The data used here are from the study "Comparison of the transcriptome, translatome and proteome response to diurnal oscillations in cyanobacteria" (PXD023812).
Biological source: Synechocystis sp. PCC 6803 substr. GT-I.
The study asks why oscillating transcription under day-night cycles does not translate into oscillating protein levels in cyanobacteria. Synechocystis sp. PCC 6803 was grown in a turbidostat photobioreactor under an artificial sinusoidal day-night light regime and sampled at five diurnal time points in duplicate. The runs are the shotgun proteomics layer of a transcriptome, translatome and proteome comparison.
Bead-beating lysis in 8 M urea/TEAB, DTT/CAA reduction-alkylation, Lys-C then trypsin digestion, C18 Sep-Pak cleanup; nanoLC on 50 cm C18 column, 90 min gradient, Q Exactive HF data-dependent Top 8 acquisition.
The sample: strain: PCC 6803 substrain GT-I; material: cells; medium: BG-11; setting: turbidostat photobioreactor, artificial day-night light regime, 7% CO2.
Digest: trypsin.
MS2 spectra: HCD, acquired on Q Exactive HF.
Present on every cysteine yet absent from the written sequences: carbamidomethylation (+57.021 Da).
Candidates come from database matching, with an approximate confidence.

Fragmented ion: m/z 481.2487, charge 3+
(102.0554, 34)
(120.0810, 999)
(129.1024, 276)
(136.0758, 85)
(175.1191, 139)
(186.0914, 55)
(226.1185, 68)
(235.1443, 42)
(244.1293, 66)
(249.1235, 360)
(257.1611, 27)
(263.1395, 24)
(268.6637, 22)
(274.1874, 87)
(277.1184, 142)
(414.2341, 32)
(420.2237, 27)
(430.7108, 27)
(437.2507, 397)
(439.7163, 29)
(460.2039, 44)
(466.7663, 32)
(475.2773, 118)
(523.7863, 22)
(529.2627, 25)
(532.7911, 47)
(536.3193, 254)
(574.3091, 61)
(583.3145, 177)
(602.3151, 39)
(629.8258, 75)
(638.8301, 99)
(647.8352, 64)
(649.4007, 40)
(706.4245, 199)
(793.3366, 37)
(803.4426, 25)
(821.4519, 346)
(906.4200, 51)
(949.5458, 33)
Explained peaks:
175.1191 → y(1) +R
274.1874 → y(2) +V
437.2507 → y(3) +Y
536.3193 → y(4) +V
268.6637 → y(4)²⁺
649.4007 → y(5) +L
706.4245 → y(6) +G
821.4519 → y(7) +N(deam)
949.5458 → y(8) +K
475.2773 → y(8)²⁺
532.7911 → y(9)²⁺ +D
583.3145 → y(10)²⁺ +T
647.8352 → y(11)²⁺ +E
277.1184 → b(2) +FE
793.3366 → b(7)
906.4200 → b(8) +L
257.1611 → y(2)-NH3
420.2237 → y(3)-NH3
466.7663 → y(8)-NH3²⁺
523.7863 → y(9)-H2O²⁺
574.3091 → y(10)-H2O²⁺
638.8301 → y(11)-H2O²⁺
249.1235 → a(2)
235.1443 → VY-CO internal
244.1293 → DK internal
263.1395 → VY internal
414.2341 → KN(deam)GL internal
460.2039 → TDKN(deam) internal
102.0554 → immonium E
120.0810 → immonium F
136.0758 → immonium Y
Top hit: FETDKN(deam)GLVYVR - 99%
Calculated mass: 1440.7249 Da; Share of listed intensity explained: 87%; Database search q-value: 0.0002; Taxon: Synechocystis sp.